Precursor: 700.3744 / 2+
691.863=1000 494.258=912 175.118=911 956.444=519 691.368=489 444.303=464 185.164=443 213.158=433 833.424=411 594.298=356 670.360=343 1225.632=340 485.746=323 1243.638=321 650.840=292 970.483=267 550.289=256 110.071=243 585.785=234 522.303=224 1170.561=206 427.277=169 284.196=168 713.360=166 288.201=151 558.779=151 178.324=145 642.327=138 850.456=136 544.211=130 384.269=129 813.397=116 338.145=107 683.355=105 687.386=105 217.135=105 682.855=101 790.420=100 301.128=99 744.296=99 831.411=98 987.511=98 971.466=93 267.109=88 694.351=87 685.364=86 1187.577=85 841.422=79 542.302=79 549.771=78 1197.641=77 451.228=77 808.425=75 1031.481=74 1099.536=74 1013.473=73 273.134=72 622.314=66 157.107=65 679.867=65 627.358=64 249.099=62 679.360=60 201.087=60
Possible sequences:
- VLAEHYQDLRR, confident, 99%
Modified residues: none
Theoretical neutral mass: 1398.7368 Da
Precursor mass error: -1.8 ppm
Bond coverage: 9 of 10
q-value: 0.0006
Organism: Homo sapiens
Neutral mass: 1398.734 Da
Residues whose order the peaks leave open: L9-R10
Interpreted peaks: 175.118: y1 +R, 444.303: y3 +LR, 687.386: y5 +QD, 850.456: y6 +Y, 987.511: y7 +H, 494.258: y7++, 558.779: y8++ +E, 1187.577: y9 +A, 594.298: y9++, 650.840: y10++ +L, 213.158: b2 +VL, 284.196: b3 +A, 713.360: b6 +EHY, 841.422: b7 +Q, 956.444: b8 +D, 1225.632: b10 +LR, 157.107: y1-H2O, 427.277: y3-NH3, 542.302: y4-NH3, 670.360: y5-NH3, 833.424: y6-NH3, 970.483: y7-NH3, 485.746: y7-NH3++, 1099.536: y8-NH3, 549.771: y8-H2O++, 1170.561: y9-NH3, 585.785: y9-NH3++, 642.327: y10-NH3++, 185.164: a2, 685.364: a6, 1197.641: a10, 691.368: p-H2O++, 691.863: p-NH3++, 201.087: internal-AE, 249.099: internal-EH-H2O, 267.109: internal-EH, 273.134: internal-HY-CO, 301.128: internal-HY, 338.145: internal-AEH, 451.228: internal-LAEH, 544.211: internal-HYQD, 110.071: H immonium

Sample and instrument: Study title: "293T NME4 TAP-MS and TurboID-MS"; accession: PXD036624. The sample analysed here came from Homo sapiens. Sample conditions: strain: HEK293T; material: cells; treatment: bait: NME4. Protein cleavage by trypsin. Note that the data were acquired on Q Exactive HF with HCD fragmentation.